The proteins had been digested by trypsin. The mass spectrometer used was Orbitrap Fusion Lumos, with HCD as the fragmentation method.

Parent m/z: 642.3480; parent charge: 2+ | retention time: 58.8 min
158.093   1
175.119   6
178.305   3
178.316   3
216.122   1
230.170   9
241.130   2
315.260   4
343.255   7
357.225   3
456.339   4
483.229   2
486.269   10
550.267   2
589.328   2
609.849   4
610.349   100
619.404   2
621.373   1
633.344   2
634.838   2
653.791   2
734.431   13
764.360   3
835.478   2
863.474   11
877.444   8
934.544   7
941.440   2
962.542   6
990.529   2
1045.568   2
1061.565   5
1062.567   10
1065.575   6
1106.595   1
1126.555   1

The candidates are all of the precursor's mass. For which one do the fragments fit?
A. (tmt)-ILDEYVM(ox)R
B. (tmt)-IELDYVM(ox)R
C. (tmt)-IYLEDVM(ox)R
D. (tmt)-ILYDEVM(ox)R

D. How many b and y ions does each candidate match? 6 for A, 5 for B, 6 for C and 9 for D.

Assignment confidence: 0.99
Assigned peaks: 158.093 (y1-NH3), 175.119 (y1), 230.170 (tag ion), 315.260 (a1), 343.255 (b1), 357.225 (y3-CH4SO), 456.339 (b2), 486.269 (y4-CH4SO), 550.267 (y4), 610.349 (parent-CH4SO^2+), 619.404 (b3), 633.344 (parent-H2O^2+), 734.431 (b4), 764.360 (y6-CH4SO), 835.478 (a5), 863.474 (b5), 877.444 (y7-CH4SO), 934.544 (a6), 941.440 (y7), 962.542 (b6)